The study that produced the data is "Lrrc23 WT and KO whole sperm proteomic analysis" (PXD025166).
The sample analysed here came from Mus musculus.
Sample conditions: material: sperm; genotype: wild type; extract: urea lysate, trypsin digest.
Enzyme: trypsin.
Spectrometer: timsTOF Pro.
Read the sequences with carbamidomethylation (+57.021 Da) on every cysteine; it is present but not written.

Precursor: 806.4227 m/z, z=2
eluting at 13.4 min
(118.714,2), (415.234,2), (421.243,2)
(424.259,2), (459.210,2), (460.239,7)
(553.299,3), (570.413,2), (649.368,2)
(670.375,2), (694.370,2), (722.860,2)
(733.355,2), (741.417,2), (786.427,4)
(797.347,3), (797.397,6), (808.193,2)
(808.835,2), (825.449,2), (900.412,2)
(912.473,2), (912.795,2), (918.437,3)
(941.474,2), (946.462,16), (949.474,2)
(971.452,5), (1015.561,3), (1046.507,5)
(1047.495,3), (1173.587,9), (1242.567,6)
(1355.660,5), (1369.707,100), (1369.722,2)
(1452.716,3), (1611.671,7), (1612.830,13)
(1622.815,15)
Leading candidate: ELPVNICNVISPEK
Probability: 90%
Could also be: none
Mods: only the fixed ones
Calculated mass: 1610.8338 Da
Intensity explained: 54%
Bond coverage: 6 of 13
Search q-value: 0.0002
Measured neutral mass: 1610.831 Da
Order taken from the database: E1-L2, P3-V4, N8-I10, S11-K14
Peak annotations: 460.239 -> y4 | 786.427 -> y7 | 946.462 -> y8 | 1173.587 -> y10 | 1369.707 -> y12 | 553.299 -> b5 | 421.243 -> b4-H2O